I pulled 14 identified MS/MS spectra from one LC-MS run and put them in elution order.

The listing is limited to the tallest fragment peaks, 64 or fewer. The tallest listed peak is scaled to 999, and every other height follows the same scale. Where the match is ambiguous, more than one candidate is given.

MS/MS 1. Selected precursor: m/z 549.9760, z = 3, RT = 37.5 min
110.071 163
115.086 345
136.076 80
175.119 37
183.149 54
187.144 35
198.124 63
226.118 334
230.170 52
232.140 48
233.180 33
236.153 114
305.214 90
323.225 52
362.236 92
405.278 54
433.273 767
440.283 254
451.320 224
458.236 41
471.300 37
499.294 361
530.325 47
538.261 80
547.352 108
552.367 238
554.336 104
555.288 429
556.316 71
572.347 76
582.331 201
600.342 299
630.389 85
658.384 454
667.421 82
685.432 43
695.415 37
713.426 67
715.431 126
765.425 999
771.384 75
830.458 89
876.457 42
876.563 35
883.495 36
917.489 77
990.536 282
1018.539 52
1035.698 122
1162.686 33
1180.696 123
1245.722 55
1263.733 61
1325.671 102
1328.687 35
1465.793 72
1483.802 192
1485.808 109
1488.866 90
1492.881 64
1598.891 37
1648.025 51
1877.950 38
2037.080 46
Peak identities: 175.119 = y(1) +R; 232.140 = y(2) +G; 458.236 = y(4) +PE; 555.288 = y(5) +P; 765.425 = y(7) +PL; 990.536 = y(9) +PQ; 433.273 = b(1) +(+304.21)-Q; 530.325 = b(2) +P; 658.384 = b(3) +Q; 883.495 = b(5) +PQ; 538.261 = y(5)-NH3; 876.457 = y(8)-NH3; 405.278 = a(1); 630.389 = a(3); 305.214 = whole tag
Match: (+304.21)-QPQPQPLPPEGR
Estimated confidence: 0.99

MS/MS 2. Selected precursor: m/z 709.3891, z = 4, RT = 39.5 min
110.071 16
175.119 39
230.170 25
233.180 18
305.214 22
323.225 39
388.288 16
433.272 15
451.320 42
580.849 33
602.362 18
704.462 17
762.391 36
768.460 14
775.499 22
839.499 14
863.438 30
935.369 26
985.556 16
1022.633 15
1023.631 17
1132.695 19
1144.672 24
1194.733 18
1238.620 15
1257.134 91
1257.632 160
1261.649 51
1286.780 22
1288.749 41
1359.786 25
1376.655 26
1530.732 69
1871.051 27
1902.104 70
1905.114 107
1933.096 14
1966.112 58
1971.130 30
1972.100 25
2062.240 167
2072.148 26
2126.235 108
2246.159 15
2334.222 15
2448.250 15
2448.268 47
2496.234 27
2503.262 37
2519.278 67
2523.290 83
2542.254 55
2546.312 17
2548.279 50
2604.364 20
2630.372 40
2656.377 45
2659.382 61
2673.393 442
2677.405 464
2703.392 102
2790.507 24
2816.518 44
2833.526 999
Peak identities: 175.119 = y(1) +R; 602.362 = y(5); 762.391 = y(6) +C(+57.02); 863.438 = y(7) +T; 1376.655 = y(14); 1530.732 = y(16) +PG; 2246.159 = y(19) +PWK(+304.21); 433.272 = b(1) +(+304.21)-Q; 1871.051 = b(13); 1972.100 = b(14) +T; 2334.222 = b(17) +TC(+57.02)T; 2448.268 = b(18) +N; 305.214 = whole tag
Match: (+304.21)-QRPWK(+304.21)PGPGGGGSTTC(+57.02)TNVLR
Estimated confidence: 0.90

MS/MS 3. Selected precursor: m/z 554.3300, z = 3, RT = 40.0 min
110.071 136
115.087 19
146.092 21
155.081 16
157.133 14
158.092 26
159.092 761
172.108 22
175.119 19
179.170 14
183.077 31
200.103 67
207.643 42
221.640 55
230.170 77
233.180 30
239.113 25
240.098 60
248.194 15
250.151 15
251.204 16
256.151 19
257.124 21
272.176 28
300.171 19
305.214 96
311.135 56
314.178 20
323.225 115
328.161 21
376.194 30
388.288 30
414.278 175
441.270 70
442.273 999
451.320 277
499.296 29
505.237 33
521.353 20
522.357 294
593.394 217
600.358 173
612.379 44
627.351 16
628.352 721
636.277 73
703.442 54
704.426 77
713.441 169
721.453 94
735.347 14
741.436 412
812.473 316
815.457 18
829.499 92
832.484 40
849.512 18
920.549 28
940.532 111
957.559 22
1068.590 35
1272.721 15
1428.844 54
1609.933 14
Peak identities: 451.320 = y(1) +K(+304.21); 522.357 = y(2) +A; 593.394 = y(3) +A; 721.453 = y(4) +Q; 849.512 = y(5) +Q; 920.549 = y(6) +A; 442.273 = b(1) +(+304.21)-H; 221.640 = b(1)++; 628.352 = b(2) +W; 741.436 = b(3) +L; 812.473 = b(4) +A; 940.532 = b(5) +Q; 1068.590 = b(6) +Q; 703.442 = y(4)-H2O; 704.426 = y(4)-NH3; 832.484 = y(5)-NH3; 414.278 = a(1); 600.358 = a(2); 713.441 = a(3); 172.108 = internal AQ-CO; 200.103 = internal AQ; 257.124 = internal QQ; 272.176 = internal WL-CO; 300.171 = internal WL; 328.161 = internal AQQ; 110.071 = imm. H; 159.092 = imm. W; 305.214 = whole tag
Match: (+304.21)-HWLAQQAAK(+304.21)
Estimated confidence: 0.99

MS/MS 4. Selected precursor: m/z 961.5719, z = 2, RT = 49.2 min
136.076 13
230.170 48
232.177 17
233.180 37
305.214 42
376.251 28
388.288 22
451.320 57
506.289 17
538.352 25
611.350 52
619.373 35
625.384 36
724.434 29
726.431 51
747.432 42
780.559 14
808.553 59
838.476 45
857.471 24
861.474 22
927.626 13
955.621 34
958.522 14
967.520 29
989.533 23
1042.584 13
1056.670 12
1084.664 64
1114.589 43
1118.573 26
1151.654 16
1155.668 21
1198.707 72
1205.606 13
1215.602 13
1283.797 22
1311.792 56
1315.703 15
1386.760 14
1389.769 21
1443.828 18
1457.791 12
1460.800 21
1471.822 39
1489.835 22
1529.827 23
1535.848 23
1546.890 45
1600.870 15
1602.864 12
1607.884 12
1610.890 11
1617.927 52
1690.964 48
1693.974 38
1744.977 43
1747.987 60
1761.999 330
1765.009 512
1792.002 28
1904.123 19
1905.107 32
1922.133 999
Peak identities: 451.320 = y(1) +K(+304.21); 611.350 = y(2) +C(+57.02); 724.434 = y(3) +L; 838.476 = y(4) +N; 967.520 = y(5) +E; 1114.589 = y(6) +F; 1546.890 = y(7) +K(+304.21); 376.251 = b(1) +(+304.21)-A; 808.553 = b(2) +K(+304.21); 955.621 = b(3) +F; 1084.664 = b(4) +E; 1198.707 = b(5) +N; 1311.792 = b(6) +L; 1471.822 = b(7) +C(+57.02); 780.559 = a(2); 927.626 = a(3); 1056.670 = a(4); 1283.797 = a(6); 1443.828 = a(7); 1922.133 = precursor; 305.214 = whole tag
Match: (+304.21)-AK(+304.21)FENLC(+57.02)K(+304.21)
Estimated confidence: 0.99

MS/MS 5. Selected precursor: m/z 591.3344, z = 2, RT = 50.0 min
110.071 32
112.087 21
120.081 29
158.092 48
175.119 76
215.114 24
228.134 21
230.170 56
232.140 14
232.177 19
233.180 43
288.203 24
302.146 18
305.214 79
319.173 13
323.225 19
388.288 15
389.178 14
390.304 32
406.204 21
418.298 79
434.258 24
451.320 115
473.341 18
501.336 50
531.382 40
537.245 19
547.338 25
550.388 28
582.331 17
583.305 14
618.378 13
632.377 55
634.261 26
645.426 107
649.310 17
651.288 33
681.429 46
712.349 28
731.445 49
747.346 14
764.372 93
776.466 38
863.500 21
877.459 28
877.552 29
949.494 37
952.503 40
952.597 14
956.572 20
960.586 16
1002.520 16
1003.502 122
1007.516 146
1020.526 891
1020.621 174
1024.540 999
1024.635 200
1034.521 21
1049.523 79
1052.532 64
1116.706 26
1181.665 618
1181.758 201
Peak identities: 175.119 = y(1) +R; 232.140 = y(2) +G; 319.173 = y(3) +S; 406.204 = y(4) +S; 537.245 = y(5) +M; 651.288 = y(6) +N; 764.372 = y(7) +L; 418.298 = b(1) +(+304.21)-I; 531.382 = b(2) +L; 645.426 = b(3) +N; 776.466 = b(4) +M; 863.500 = b(5) +S; 158.092 = y(1)-NH3; 215.114 = y(2)-NH3; 302.146 = y(3)-NH3; 389.178 = y(4)-NH3; 634.261 = y(6)-NH3; 747.346 = y(7)-NH3; 390.304 = a(1); 582.331 = precursor-H2O++; 1181.665 = precursor; 112.087 = imm. R-NH3; 305.214 = whole tag
Match: (+304.21)-ILNMSSGR
Estimated confidence: 0.90

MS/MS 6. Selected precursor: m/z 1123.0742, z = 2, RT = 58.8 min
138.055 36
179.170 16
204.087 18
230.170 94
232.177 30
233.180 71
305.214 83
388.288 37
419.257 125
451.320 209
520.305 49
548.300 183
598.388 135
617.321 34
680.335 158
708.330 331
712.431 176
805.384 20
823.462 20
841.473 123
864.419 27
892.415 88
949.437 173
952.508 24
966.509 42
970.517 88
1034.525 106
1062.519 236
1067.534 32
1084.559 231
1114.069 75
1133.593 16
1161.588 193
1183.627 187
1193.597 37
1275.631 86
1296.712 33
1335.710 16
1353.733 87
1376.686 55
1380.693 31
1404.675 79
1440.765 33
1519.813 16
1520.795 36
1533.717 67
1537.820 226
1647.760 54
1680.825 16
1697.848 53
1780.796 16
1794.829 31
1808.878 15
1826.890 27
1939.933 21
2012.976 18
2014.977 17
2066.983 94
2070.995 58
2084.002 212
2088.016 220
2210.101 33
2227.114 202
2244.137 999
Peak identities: 451.320 = y(1) +K(+304.21); 598.388 = y(2) +F; 712.431 = y(3) +N; 841.473 = y(4) +E; 970.517 = y(5) +E; 1084.559 = y(6) +N; 1183.627 = y(7) +V; 1296.712 = y(8) +I; 1353.733 = y(9) +G; 1440.765 = y(10) +S; 1537.820 = y(11) +P; 1697.848 = y(12) +C(+57.02); 1826.890 = y(13) +E; 419.257 = b(1) +(+304.21)-N; 548.300 = b(2) +E; 708.330 = b(3) +C(+57.02); 805.384 = b(4) +P; 892.415 = b(5) +S; 949.437 = b(6) +G; 1062.519 = b(7) +I; 1161.588 = b(8) +V; 1275.631 = b(9) +N; 1404.675 = b(10) +E; 1533.717 = b(11) +E; 1647.760 = b(12) +N; 1794.829 = b(13) +F; 823.462 = y(4)-H2O; 952.508 = y(5)-H2O; 1067.534 = y(6)-NH3; 1519.813 = y(11)-H2O; 1520.795 = y(11)-NH3; 1680.825 = y(12)-NH3; 1808.878 = y(13)-H2O; 520.305 = a(2); 680.335 = a(3); 864.419 = a(5); 1034.525 = a(7); 1133.593 = a(8); 1376.686 = a(10); 1114.069 = precursor-H2O++; 305.214 = whole tag
Match: (+304.21)-NEC(+57.02)PSGIVNEENFK(+304.21)
Estimated confidence: 0.99

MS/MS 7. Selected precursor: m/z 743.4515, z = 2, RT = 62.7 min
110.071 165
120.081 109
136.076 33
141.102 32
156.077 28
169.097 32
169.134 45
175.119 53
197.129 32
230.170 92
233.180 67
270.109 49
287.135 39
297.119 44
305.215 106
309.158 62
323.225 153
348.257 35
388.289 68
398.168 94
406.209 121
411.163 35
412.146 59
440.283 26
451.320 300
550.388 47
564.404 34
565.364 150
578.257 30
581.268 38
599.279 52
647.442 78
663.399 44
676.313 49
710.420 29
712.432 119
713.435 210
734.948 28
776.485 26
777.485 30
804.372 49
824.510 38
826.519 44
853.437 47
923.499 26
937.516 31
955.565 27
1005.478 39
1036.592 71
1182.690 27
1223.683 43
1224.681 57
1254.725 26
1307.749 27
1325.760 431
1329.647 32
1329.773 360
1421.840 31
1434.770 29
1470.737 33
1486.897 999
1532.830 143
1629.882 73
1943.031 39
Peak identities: 451.320 = y(1) +K(+304.21); 550.388 = y(2) +V; 710.420 = y(3) +C(+57.02); 663.399 = b(4); 776.485 = b(5) +L; 305.215 = whole tag
Match: (+304.21)-GTSLLC(+57.02)VK(+304.21)
Estimated confidence: 0.90

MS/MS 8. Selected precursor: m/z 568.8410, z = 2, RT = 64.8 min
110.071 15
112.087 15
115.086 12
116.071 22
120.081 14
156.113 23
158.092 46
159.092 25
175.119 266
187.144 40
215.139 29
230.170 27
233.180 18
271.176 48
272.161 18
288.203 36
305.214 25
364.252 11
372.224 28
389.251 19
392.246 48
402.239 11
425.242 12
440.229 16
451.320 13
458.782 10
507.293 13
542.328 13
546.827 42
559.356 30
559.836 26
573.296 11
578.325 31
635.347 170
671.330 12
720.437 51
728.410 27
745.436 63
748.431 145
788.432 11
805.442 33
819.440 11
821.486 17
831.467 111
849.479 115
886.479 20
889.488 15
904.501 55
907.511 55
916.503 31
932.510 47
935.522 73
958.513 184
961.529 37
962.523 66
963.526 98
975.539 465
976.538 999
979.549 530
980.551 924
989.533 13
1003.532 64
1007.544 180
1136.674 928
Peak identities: 175.119 = y(1) +R; 288.203 = y(2) +L; 389.251 = y(3) +T; 559.356 = y(5) +GL; 745.436 = y(6) +W; 392.246 = b(1) +(+304.21)-S; 578.325 = b(2) +W; 635.347 = b(3) +G; 748.431 = b(4) +L; 849.479 = b(5) +T; 158.092 = y(1)-NH3; 271.176 = y(2)-NH3; 372.224 = y(3)-NH3; 542.328 = y(5)-NH3; 728.410 = y(6)-NH3; 831.467 = b(5)-H2O; 364.252 = a(1); 720.437 = a(4); 821.486 = a(5); 559.836 = precursor-H2O++; 1136.674 = precursor; 112.087 = imm. R-NH3; 159.092 = imm. W; 305.214 = whole tag
Match: (+304.21)-SWGLTLR
Estimated confidence: 0.99

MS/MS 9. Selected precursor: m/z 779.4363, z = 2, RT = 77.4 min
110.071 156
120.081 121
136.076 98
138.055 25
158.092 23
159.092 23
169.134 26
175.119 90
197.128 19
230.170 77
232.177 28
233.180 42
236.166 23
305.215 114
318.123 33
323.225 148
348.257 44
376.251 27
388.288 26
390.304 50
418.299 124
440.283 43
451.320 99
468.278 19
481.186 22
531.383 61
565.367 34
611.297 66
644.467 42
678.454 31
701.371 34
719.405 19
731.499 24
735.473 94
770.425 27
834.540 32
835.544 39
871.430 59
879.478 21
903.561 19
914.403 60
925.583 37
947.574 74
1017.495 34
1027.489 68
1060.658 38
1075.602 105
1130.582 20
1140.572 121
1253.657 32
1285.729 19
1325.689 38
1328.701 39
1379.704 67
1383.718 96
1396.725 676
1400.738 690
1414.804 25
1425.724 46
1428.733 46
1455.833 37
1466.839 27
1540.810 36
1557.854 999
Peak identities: 175.119 = y(1) +R; 611.297 = y(4) +LYC(+57.02); 914.403 = y(7) +SSE; 1027.489 = y(8) +L; 1140.572 = y(9) +L; 418.299 = b(1) +(+304.21)-L; 531.383 = b(2) +L; 644.467 = b(3) +L; 731.499 = b(4) +S; 947.574 = b(6) +SE; 1060.658 = b(7) +L; 158.092 = y(1)-NH3; 318.123 = y(2)-NH3; 481.186 = y(3)-NH3; 390.304 = a(1); 770.425 = precursor-H2O++; 1557.854 = precursor; 136.076 = imm. Y; 305.215 = whole tag
Match: (+304.21)-LLLSSELYC(+57.02)R
Estimated confidence: 0.99

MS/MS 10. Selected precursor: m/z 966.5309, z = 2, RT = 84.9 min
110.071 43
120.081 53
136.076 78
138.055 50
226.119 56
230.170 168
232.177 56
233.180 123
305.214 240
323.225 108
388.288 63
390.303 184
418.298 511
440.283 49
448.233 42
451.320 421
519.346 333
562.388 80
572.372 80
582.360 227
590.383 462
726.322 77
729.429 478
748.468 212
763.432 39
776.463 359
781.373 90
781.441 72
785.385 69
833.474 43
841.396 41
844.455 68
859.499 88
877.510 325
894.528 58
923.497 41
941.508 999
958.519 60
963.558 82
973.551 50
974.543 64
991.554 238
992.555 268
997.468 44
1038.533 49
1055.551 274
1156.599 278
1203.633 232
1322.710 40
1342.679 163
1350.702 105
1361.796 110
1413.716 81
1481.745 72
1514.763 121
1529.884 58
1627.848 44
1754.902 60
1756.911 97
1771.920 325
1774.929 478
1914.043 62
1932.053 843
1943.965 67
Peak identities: 451.320 = y(1) +K(+304.21); 582.360 = y(2) +M; 729.429 = y(3) +F; 844.455 = y(4) +D; 941.508 = y(5) +P; 1055.551 = y(6) +N; 1156.599 = y(7) +T; 1342.679 = y(8) +W; 1413.716 = y(9) +A; 1514.763 = y(10) +T; 418.298 = b(1) +(+304.21)-L; 519.346 = b(2) +T; 590.383 = b(3) +A; 776.463 = b(4) +W; 877.510 = b(5) +T; 991.554 = b(6) +N; 1203.633 = b(8) +PD; 1350.702 = b(9) +F; 1481.745 = b(10) +M; 923.497 = y(5)-H2O; 1038.533 = y(6)-NH3; 572.372 = b(3)-H2O; 859.499 = b(5)-H2O; 973.551 = b(6)-H2O; 390.303 = a(1); 562.388 = a(3); 748.468 = a(4); 963.558 = a(6); 1322.710 = a(9); 1932.053 = precursor; 120.081 = imm. F; 305.214 = whole tag; 992.555 = b(6) isotope
Match: (+304.21)-LTAWTNPDFMK(+304.21)
Estimated confidence: 0.99

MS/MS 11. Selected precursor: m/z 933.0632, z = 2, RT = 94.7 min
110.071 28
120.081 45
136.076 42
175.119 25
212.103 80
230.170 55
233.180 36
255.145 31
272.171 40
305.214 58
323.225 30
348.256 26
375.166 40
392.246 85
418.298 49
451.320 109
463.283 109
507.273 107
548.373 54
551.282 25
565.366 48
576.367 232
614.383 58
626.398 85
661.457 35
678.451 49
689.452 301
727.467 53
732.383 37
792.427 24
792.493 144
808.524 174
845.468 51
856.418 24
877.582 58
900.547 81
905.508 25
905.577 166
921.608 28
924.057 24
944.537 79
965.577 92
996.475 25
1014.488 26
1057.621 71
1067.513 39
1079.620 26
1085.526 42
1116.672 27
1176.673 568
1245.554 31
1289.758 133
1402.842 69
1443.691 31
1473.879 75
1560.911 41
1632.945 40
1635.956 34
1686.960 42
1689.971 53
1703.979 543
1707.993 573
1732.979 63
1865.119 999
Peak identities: 175.119 = y(1) +R; 272.171 = y(2) +P; 626.398 = y(5) +LQL; 965.577 = y(8) +PLE; 1079.620 = y(9) +N; 1176.673 = y(10) +P; 1289.758 = y(11) +L; 1402.842 = y(12) +L; 1473.879 = y(13) +A; 392.246 = b(1) +(+304.21)-S; 463.283 = b(2) +A; 576.367 = b(3) +L; 689.452 = b(4) +L; 900.547 = b(6) +PN; 255.145 = y(2)-NH3; 548.373 = a(3); 661.457 = a(4); 924.057 = precursor-H2O++; 1865.119 = precursor; 551.282 = internal PNPLE; 305.214 = whole tag
Match: (+304.21)-SALLPNPLELQLPR
Estimated confidence: 0.99

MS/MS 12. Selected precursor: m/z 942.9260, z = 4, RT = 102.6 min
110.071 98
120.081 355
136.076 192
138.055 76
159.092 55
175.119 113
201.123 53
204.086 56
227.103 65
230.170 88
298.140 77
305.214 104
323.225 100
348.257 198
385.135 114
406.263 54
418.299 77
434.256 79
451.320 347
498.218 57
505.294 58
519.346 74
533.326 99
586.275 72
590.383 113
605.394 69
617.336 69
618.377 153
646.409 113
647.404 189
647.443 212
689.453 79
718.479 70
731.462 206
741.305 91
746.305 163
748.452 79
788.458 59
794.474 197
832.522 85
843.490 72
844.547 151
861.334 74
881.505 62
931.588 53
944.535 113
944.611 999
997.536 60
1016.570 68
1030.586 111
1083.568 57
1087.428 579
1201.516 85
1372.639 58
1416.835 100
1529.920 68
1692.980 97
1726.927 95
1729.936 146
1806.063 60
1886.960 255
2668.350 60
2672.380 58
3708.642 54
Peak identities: 175.119 = y(1) +R; 586.275 = y(5); 746.305 = y(6) +C(+57.02); 861.334 = y(7) +D; 1087.428 = y(9) +PE; 406.263 = b(1) +(+304.21)-T; 519.346 = b(2) +I; 590.383 = b(3) +A; 647.404 = b(4) +G; 794.474 = b(5) +F; 881.505 = b(6) +S; 1083.568 = b(8) +DS; 1372.639 = b(10) +C(+57.02)E; 385.135 = internal PGDD; 498.218 = internal PGDDL; 120.081 = imm. F; 136.076 = imm. Y; 305.214 = whole tag
Match: (+304.21)-TIAGFSDSC(+57.02)EFYPGDDLFELLPEDC(+57.02)PGC(+57.02)PR
Estimated confidence: 0.90

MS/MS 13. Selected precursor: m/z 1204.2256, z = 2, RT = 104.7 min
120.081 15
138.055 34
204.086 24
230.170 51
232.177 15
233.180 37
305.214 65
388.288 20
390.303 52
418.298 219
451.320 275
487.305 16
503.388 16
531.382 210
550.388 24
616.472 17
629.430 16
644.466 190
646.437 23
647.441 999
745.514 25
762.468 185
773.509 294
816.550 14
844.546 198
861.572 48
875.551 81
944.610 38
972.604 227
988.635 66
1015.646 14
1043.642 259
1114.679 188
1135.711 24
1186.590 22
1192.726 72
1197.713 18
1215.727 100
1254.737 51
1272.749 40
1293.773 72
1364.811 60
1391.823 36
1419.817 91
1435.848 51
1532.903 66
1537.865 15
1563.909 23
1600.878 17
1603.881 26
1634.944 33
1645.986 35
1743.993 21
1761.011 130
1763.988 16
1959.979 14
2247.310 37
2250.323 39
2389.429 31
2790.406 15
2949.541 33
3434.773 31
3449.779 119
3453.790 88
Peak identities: 451.320 = y(1) +K(+304.21); 550.388 = y(2) +V; 647.441 = y(3) +P; 762.468 = y(4) +D; 875.551 = y(5) +L; 988.635 = y(6) +L; 1135.711 = y(7) +F; 1192.726 = y(8) +G; 1293.773 = y(9) +T; 1364.811 = y(10) +A; 1435.848 = y(11) +A; 1563.909 = y(12) +Q; 1634.944 = y(13) +A; 1763.988 = y(14) +E; 418.298 = b(1) +(+304.21)-L; 531.382 = b(2) +L; 644.466 = b(3) +L; 773.509 = b(4) +E; 844.546 = b(5) +A; 972.604 = b(6) +Q; 1043.642 = b(7) +A; 1114.679 = b(8) +A; 1215.727 = b(9) +T; 1272.749 = b(10) +G; 1419.817 = b(11) +F; 1532.903 = b(12) +L; 1645.986 = b(13) +L; 1761.011 = b(14) +D; 629.430 = y(3)-H2O; 1197.713 = b(9)-H2O; 1254.737 = b(10)-H2O; 1743.993 = b(14)-NH3; 390.303 = a(1); 503.388 = a(2); 616.472 = a(3); 745.514 = a(4); 816.550 = a(5); 944.610 = a(6); 1015.646 = a(7); 1391.823 = a(11); 120.081 = imm. F; 305.214 = whole tag
Match: (+304.21)-LLLEAQAATGFLLDPVK(+304.21)
Estimated confidence: 0.99

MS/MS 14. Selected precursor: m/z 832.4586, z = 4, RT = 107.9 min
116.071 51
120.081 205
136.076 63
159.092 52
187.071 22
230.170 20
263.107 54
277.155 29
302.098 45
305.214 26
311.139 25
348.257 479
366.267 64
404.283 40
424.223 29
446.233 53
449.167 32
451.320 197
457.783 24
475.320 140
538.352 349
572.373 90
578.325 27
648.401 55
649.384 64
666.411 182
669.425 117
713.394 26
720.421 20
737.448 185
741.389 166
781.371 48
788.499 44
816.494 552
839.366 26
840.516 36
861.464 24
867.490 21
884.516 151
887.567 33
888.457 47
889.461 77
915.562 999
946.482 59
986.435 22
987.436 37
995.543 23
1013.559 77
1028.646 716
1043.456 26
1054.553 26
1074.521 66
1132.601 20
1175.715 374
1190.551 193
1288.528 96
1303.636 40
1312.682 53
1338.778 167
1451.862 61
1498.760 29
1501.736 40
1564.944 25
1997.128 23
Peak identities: 451.320 = y(1) +K(+304.21); 538.352 = y(2) +S; 666.411 = y(3) +Q; 737.448 = y(4) +A; 884.516 = y(5) +F; 1013.559 = y(6) +E; 1312.682 = y(9) +GNQ; 1498.760 = y(10) +W; 404.283 = b(1) +(+304.21)-V; 475.320 = b(2) +A; 572.373 = b(3) +P; 669.425 = b(4) +P; 816.494 = b(5) +F; 915.562 = b(6) +V; 1028.646 = b(7) +L; 1175.715 = b(8) +F; 1338.778 = b(9) +Y; 1451.862 = b(10) +L; 1564.944 = b(11) +I; 648.401 = y(3)-H2O; 649.384 = y(3)-NH3; 720.421 = y(4)-NH3; 867.490 = y(5)-NH3; 995.543 = y(6)-H2O; 1997.128 = b(14)-H2O; 788.499 = a(5); 887.567 = a(6); 277.155 = internal YL; 311.139 = internal FY; 424.223 = internal LFY; 120.081 = imm. F; 136.076 = imm. Y; 159.092 = imm. W; 305.214 = whole tag
Match: (+304.21)-VAPPFVLFYLIYTWGNQEFAQSK(+304.21)
Estimated confidence: 0.99

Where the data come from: In terms of species, the sample is from Rattus norvegicus. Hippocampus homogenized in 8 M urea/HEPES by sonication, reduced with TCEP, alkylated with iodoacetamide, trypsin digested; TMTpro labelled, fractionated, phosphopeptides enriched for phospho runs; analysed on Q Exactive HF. Recorded for this sample: material: hippocampus; time: aged (70 weeks old at start); tmt mix: ethanol gavage and water gavage rats; fraction: 16. Proteins were proteolysed with trypsin. Measured on Q Exactive HF.